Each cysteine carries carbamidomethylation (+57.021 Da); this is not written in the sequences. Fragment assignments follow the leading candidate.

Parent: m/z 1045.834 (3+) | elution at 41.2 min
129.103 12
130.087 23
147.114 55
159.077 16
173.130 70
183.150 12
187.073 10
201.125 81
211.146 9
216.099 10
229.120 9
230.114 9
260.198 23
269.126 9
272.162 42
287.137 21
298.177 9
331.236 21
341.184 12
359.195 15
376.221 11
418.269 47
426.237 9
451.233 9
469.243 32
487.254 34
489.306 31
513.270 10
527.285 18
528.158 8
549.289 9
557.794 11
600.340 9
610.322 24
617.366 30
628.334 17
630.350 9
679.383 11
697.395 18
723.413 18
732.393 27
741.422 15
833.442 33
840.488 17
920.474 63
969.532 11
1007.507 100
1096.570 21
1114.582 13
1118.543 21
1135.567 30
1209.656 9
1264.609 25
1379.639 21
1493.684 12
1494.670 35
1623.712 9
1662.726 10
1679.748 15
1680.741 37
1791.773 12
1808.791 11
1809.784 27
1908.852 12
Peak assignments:
- 129.10: y1-H2O
- 130.09: y1-NH3
- 147.11: y1
- 159.08: internal AS
- 173.13: a2
- 183.15: internal PI-CO
- 187.07: internal EG
- 201.13: b2
- 211.15: internal PI
- 216.10: internal SQ
- 229.12: internal VE
- 230.11: internal TQ
- 260.20: y2
- 269.13: internal ASQ-H2O
- 272.16: b3
- 287.14: internal ASQ
- 298.18: internal PIS
- 331.24: y3
- 341.18: b4-H2O
- 359.20: b4
- 418.27: y4
- 426.24: internal SQPI
- 469.24: b5-H2O
- 487.25: b5
- 489.31: y5
- 527.29: internal PISTQ
- 600.34: y6-NH3
- 617.37: y6
- 628.33: internal PISTQT
- 679.38: b7-H2O
- 697.40: b7
- 732.39: y7
- 833.44: y8
- 920.47: y9
- 1007.51: y10
- 1096.57: b11-H2O
- 1114.58: b11
- 1118.54: y11-NH3
- 1135.57: y11
- 1209.66: b12-H2O
- 1264.61: y12
- 1379.64: y13
- 1494.67: y14
- 1623.71: y15
- 1662.73: y16-H2O
- 1680.74: y16
- 1791.77: y17-H2O
- 1809.78: y17
- 1908.85: y18
Top hit: TVASQPISTQTLVEGEN(+0.98)DEQSSTDQASAIK (prob. 90%)
PTMs: deamidation on N17
Elemental formula: C128H211N35O56
Matched intensity: 87%
Backbone bonds with an ion: 24 of 29
Observed mass: 3134.480 Da
Order not shown by the fragments: T1-V2, P6-I7, S8-T11

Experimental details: The proteins were cleaved with trypsin. Mass spectrometer: Orbitrap Exploris 480. Fragmentation method: HCD.